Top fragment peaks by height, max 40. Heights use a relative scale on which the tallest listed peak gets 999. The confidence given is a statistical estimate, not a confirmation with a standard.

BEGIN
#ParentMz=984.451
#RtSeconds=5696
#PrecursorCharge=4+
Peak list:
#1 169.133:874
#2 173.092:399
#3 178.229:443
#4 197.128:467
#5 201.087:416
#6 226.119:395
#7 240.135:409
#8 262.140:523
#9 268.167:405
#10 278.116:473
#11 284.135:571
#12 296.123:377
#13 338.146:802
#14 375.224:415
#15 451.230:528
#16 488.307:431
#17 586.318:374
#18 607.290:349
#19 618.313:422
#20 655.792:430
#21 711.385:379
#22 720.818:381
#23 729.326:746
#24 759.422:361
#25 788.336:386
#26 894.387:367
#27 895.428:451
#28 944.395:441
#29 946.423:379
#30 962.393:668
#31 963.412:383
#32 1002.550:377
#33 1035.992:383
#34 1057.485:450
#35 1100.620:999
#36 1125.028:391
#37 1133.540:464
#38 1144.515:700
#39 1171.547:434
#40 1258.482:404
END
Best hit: AEHIC[Carbamidomethyl]TYSLS[Phospho]PSELPVASVEKDSPES[Phospho]PFEVIIDK with an M+1 precursor
Assignment confidence: long shot, 25%
Competing matches: AEHIC[Carbamidomethyl]TYSLS[Phospho]PSELPVASVEKDS[Phospho]PESPFEVIIDK with an M+1 precursor (long shot, 15%); AEHIC[Carbamidomethyl]TYSLS[Phospho]PSELPVAS[Phospho]VEKDSPESPFEVIIDK with an M+1 precursor (long shot, 10%); AEHIC[Carbamidomethyl]TYS[Phospho]LSPSELPVASVEKDSPES[Phospho]PFEVIIDK with an M+1 precursor (long shot, 10%)
Positional isomers that this scan does not fully resolve.
Assigned peaks for the first candidate: 169.133: internal-PV-CO, 173.092: a2, 197.128: internal-PV, 201.087: b2, 226.119: b4^2, 262.140: y2, 268.167: internal-PVA, 338.146: b3, 375.224: y3, 451.230: b4, 488.307: y4, 729.326: b13-H3PO4^2, 944.395: b8-H2O, 1057.485: b9-H2O, 1125.028: y20-NH3^2, 1133.540: y20^2, 1144.515: b10-H3PO4

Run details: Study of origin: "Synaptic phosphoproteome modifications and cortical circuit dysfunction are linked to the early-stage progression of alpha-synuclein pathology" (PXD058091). The sample under study is from Mus musculus. Experimental condition: strain: C57; material: sensorimotor cortex homogenate; treatment: monomeric alpha-synuclein (control); time: 3 months post-injection; extract: phosphopeptide enrichment (PolyMAC). Enzyme: trypsin. Precursors were fragmented using HCD; instrument: Orbitrap Fusion Lumos.